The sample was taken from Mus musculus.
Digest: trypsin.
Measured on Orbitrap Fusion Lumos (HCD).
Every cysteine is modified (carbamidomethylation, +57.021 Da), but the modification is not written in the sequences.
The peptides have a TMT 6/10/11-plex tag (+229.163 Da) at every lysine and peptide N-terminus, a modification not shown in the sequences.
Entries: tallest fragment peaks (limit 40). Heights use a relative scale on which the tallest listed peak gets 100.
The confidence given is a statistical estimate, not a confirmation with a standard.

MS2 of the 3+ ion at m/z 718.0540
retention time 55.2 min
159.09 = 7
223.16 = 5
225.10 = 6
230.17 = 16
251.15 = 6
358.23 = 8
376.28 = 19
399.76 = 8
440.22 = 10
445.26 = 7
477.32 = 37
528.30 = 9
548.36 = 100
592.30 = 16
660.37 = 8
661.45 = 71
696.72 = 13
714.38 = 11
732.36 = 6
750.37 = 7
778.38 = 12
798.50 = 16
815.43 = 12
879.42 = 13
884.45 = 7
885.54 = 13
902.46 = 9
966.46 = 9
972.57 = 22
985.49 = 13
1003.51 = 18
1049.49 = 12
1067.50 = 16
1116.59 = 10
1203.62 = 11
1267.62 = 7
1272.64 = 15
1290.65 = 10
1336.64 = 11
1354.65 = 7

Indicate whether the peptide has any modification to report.
Yes, the peptide bears oxidation on M3.

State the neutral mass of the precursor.
It is 2151.140 Da, since (m/z − 1.00728) × 3 gives that value.

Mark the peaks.
y1 +K 376.28
y2 +T 477.32
y3 +A 548.36
y4 +L 661.45
y5 +H 798.50
y5 2+ 399.76
y6 +S 885.54
y7 +S 972.57
b1 +Q 358.23
b2 +S 445.26
b3 +M(+15.99) 592.30
b4 +W 778.38
b5 +T 879.42
b6 +S 966.46
b7 +T 1067.50
b9 +IS 1267.62
b10 +S 1354.65
b3-CH4SO 528.30
b4-CH4SO 714.38
b5-CH4SO 815.43
b6-CH4SO 902.46
b7-CH4SO 1003.51
b7-H2O 1049.49
b8-CH4SO 1116.59
b9-CH4SO 1203.62
b10-CH4SO 1290.65
b10-H2O 1336.64
parent-CH4SO 3+ 696.72
internal-HL-CO 223.16
internal-SH 225.10
internal-HL 251.15
immonium W 159.09
tag ion 230.17

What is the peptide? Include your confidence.
QSM(+15.99)WTSTISSHLATK (near certain)

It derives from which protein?
Dihydropteridine reductase (Qdpr, Q8BVI4), residues 107 to 121.

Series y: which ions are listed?
y1, y2, y3, y4, y5, y6 and y7.

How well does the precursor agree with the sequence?
Taking 718.0539 as the calculated m/z, the error equals +0.1 ppm.